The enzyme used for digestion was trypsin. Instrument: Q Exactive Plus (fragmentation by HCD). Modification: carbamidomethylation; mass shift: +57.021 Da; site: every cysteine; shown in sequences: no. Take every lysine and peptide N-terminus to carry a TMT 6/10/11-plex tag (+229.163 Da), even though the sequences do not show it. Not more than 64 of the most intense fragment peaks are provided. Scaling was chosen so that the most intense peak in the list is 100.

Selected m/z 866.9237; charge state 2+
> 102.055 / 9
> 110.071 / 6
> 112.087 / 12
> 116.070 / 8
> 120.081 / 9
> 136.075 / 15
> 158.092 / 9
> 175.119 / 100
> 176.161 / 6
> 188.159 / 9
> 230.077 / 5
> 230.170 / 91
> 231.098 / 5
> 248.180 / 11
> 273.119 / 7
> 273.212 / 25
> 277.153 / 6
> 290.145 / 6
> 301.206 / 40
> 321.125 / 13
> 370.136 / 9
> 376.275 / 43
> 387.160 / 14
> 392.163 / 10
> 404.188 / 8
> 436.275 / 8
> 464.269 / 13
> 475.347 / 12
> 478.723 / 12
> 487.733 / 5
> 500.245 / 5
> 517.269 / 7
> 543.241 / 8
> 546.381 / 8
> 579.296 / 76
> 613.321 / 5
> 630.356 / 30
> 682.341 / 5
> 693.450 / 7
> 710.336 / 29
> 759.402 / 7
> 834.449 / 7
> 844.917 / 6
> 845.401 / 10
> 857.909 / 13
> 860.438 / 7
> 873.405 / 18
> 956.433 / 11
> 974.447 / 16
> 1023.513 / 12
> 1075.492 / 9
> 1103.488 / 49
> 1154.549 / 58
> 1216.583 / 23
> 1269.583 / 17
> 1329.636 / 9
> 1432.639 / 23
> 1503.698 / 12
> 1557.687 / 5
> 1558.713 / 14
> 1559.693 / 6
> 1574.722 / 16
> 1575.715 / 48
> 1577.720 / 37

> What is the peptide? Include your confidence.
AYDMYTELLNDR (99%)

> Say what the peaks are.
immonium E 102.055, immonium R-NH3 112.087, immonium Y 136.075, y1-NH3 158.092, y1 175.119, int ND 230.077, cleaved tag 230.170, int TE 231.098, y2-NH3 273.119, a1 273.212, y2 290.145, b1 301.206, y3-NH3 387.160, y3 404.188, a2 436.275, b2 464.269, y4-NH3 500.245, y4 517.269, b3 579.296, y5 630.356, a4 682.341, b4 710.336, y6 759.402, a5 845.401, precursor-H2O++ 857.909, y7 860.438, b5 873.405, b6-H2O 956.433, b6 974.447, y8 1023.513, a7 1075.492, b7 1103.488, y9 1154.549, b8 1216.583, y10 1269.583, y11 1432.639, b11 1558.713